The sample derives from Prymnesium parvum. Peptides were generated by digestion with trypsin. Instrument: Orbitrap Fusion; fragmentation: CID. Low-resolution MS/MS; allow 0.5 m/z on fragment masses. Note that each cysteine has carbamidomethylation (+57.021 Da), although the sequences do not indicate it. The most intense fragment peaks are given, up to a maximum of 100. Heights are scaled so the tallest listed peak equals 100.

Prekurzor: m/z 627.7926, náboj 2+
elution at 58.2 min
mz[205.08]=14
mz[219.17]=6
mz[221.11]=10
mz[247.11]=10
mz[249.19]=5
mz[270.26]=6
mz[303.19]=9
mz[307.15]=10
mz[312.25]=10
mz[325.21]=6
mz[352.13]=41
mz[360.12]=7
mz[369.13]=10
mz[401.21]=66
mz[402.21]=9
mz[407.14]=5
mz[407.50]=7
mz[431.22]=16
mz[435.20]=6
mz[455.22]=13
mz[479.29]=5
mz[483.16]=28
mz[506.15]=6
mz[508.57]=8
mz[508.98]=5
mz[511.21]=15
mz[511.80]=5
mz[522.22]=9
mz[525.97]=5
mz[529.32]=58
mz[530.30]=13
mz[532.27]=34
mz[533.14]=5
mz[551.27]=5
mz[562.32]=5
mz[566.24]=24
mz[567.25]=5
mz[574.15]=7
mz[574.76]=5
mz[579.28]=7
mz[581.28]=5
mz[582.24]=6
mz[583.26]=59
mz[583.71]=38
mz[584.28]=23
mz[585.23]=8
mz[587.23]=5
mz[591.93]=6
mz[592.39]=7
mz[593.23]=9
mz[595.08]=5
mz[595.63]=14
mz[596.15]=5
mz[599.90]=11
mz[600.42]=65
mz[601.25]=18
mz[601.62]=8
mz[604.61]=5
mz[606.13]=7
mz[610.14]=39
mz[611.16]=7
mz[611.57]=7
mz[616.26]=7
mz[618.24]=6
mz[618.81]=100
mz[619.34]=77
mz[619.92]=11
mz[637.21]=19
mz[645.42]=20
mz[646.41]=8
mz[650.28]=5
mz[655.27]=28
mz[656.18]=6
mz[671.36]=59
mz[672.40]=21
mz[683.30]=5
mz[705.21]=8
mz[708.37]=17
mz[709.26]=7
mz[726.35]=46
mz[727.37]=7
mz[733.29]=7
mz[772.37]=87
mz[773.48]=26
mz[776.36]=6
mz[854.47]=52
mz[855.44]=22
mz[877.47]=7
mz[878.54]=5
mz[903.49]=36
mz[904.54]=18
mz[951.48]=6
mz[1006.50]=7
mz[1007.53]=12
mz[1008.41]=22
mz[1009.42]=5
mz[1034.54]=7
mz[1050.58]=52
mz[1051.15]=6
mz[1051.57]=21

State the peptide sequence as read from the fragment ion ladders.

Precursor record: m/z 627.7926 | charge 2+ | neutral mass 1253.571 Da.

y ladder, read from the C-terminal end, beginning with water plus a proton (19.018):
y(n) 205.08: +186.06 = maybe W, or A + D, or E + G, or S + V; order not shown
y(n) 401.21: +196.13 = maybe P + V; order not shown
y(n) 529.32: +128.11 = K/Q
y(n) 600.42: +71.10 = A
y(n) 671.36: +70.94 = A
y(n) 772.37: +101.01 = T
y(n) 903.49: +131.12 = M
y(n) 1034.54: +131.05 = M
Interval from the last y ion to the full peptide (MH+): 220.04 = maybe G + Y; order not shown

b ions: N-terminus first, starting mass one proton (1.007):
b2 221.11: +220.10 = maybe G + Y; order not shown
b3 352.13: +131.02 = M
b4 483.16: +131.03 = M
b5 584.28: +101.12 = T
b6 655.27: +70.99 = A
b7 726.35: +71.08 = A
b8 854.47: +128.12 = K/Q
b9 951.48: +97.01 = P
b10 1050.58: +99.10 = V
Going from the last b ion to the whole peptide (MH+ minus water): 185.99 = maybe W, or A + D, or E + G, or S + V; order not shown

So far the sequence reads <220.10>MMTAA(K/Q)PV<186.06>, with masses in place of the unread parts.

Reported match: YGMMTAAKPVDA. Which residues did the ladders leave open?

The gap of 220.10 is YG, calculated 220.085.
The gap of 186.06 is DA, calculated 186.064.
Total: 1253.578 Da calculated, 1253.571 Da from the precursor.

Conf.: almost certain, 99%
Interpreted peaks:
y2: 205.08
b2: 221.11
b3: 352.13
y4: 401.21
y4+i: 402.21
a4: 455.22
b4: 483.16
y5: 529.32
y5+i: 530.30
b5-H2O: 566.24
b5: 584.28
b5+i: 585.23
y6: 600.42
y6+i: 601.25
prec-H2O^2: 618.81
b6-H2O: 637.21
b6: 655.27
b6+i: 656.18
y7: 671.36
y7+i: 672.40
b7-H2O: 708.37
b7-H2O+i: 709.26
b7: 726.35
b7+i: 727.37
y8: 772.37
y8+i: 773.48
b8: 854.47
b8+i: 855.44
y9: 903.49
y9+i: 904.54
b9: 951.48
y10: 1034.54
b10: 1050.58